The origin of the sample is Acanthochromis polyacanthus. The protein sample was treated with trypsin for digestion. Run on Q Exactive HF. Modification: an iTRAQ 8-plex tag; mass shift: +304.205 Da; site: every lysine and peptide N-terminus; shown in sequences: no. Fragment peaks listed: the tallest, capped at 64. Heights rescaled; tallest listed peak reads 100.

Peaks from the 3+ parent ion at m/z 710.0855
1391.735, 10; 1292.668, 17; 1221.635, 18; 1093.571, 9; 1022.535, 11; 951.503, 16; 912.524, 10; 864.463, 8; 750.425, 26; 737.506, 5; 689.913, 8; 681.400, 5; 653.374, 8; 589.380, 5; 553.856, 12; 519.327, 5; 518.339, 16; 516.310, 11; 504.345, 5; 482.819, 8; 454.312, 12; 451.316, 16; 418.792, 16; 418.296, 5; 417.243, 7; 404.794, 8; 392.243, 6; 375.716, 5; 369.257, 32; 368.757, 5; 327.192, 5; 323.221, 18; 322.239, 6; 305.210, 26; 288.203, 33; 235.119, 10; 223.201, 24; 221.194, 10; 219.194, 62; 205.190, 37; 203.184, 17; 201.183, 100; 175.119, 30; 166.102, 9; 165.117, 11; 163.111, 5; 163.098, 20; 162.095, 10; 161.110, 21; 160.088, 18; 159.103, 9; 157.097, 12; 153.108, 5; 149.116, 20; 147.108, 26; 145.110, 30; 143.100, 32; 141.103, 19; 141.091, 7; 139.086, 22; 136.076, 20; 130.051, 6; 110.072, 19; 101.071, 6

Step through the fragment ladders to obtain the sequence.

In neutral form, the 3+ precursor at m/z 710.0855 has a mass of 2127.235 Da.

Series: y; read from: C-terminus; start: water plus a proton (19.018):
y1 175.119: +156.101 = R
y2 288.203: +113.084 = L/I
y3 417.243: +129.040 = E
y4 516.310: +99.067 = V
y5 653.374: +137.064 = H
y6 750.425: +97.051 = P
y7 864.463: +114.038 = N
y8 951.503: +87.040 = S
y9 1022.535: +71.032 = A
y10 1093.571: +71.036 = A
y? 1221.635: +128.064 = a mass that would fit Q, or A + G
y? 1292.668: +71.033 = A
y? 1391.735: +99.067 = V
Beyond the last y ion, up to the whole peptide (MH+): 736.51 = K(+304.21) with the terminal +304.21

The steps fix KVA(128.064 Da)AASNPHVELR, where a mass stands for residues that they leave open. Any L could be I.

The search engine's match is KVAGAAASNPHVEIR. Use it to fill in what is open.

128.064 Da is GA, whose residues add up to 128.059.
Peptide mass: 2127.237 Da (calculated).

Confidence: very strong, 99%
Fragment annotation:
  110.072 imm. H
  175.119 y1
  288.203 y2
  305.210 tag ion
  327.192 y5²⁺
  369.257 b1²⁺
  375.716 y6²⁺
  417.243 y3
  418.792 b2²⁺
  454.312 b3²⁺
  482.819 b4²⁺
  516.310 y4
  518.339 b5²⁺
  553.856 b6²⁺
  589.380 b7²⁺
  653.374 y5
  681.400 b9-NH3²⁺
  689.913 b9²⁺
  737.506 b1
  750.425 y6
  864.463 y7
  912.524 b13-NH3²⁺
  951.503 y8
  1022.535 y9
  1093.571 y10
  1221.635 y12
  1292.668 y13
  1391.735 y14